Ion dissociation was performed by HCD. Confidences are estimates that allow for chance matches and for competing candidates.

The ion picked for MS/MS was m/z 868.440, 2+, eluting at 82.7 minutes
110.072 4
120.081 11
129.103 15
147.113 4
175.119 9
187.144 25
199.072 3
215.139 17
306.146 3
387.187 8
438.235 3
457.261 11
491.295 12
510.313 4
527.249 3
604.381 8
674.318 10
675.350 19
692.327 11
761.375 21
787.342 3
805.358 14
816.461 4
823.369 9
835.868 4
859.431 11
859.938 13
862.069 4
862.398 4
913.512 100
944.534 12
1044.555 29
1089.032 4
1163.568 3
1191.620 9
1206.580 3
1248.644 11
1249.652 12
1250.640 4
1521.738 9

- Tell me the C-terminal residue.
  Residue: serine (S).

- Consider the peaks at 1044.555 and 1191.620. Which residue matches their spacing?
  It works out to 147.065, which fits phenylalanine (F) (residue mass 147.068).

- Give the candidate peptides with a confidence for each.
  TLGDTGFMPPDKITRS (0.98)

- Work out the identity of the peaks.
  {"604.381": "y5", "816.461": "y7 +PD", "913.512": "y8 +P", "457.261": "y8^2", "1044.555": "y9 +M", "1191.620": "y10 +F", "1248.644": "y11 +G", "675.350": "y12^2 +T", "1521.738": "y14 +GD", "761.375": "y14^2", "215.139": "b2 +TL", "387.187": "b4 +GD", "692.327": "b7 +TGF", "823.369": "b8 +M", "527.249": "b6-18", "674.318": "b7-18", "805.358": "b8-18", "187.144": "a2", "859.431": "p-18^2", "306.146": "internal TGF", "438.235": "internal PPDK", "120.081": "Imm-F", "859.938": "p-18^2 iso1", "1249.652": "y11 iso1"}

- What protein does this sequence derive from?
  Serine/threonine-protein phosphatase PGAM5, mitochondrial (PGAM5, Q96HS1), residues 274 to 289.

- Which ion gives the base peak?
  That peak, m/z 913.512, is y8: the last 8 residues (PPDKITRS), charge 1+.

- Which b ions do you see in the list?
  b2, b4, b7 and b8.

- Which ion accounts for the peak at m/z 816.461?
  The peak at m/z 816.461 is the ion y7, which here means the last 7 residues (PDKITRS), charge 1+.